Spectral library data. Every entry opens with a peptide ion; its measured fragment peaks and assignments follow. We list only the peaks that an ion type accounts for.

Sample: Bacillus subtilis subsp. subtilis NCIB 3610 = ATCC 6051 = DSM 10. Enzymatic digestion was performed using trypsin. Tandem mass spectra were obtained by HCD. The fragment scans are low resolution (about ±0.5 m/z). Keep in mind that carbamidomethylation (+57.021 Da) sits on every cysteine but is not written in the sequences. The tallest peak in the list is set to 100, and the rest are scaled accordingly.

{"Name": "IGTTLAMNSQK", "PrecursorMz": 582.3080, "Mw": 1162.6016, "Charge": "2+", "peak_list": [[244.08, 22, "a3"], [272.13, 28, "b3"], [304.14, 30, "y5^2"], [355.15, 29, "b4-H2O"], [458.17, 24, "y4-H2O or a5"], [476.15, 70, "y4"], [589.21, 36, "y5-H2O"], [607.17, 56, "y5"], [678.23, 100, "y6"], [679.18, 26, "y6+i"], [791.28, 53, "y7"], [892.29, 25, "y8"], [1050.50, 49, "y10"]]}
ID confidence: 0.99